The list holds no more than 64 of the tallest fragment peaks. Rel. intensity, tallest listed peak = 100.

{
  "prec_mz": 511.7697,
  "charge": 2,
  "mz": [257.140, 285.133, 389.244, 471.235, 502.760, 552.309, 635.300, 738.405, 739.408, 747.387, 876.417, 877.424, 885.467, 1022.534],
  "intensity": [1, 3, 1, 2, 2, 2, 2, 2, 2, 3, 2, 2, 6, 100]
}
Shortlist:
* HFK[Carboxymethyl]YLEK (75%)
Neutral mass: 1021.525 Da
Annotated peaks: 257.14 -> a(2), 285.13 -> b(2), 389.24 -> y(3), 471.24 -> b(3), 502.76 -> precursor-H2O(2+), 552.31 -> y(4), 738.41 -> y(5), 747.39 -> b(5), 876.42 -> b(6), 885.47 -> y(6), 1022.53 -> precursor

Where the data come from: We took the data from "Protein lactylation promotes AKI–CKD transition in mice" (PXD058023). organism=Mus musculus. Sample conditions: material: kidney. Proteolysis: trypsin. The instrument was timsTOF Pro. Note that fragments of known charge are reported as if singly charged.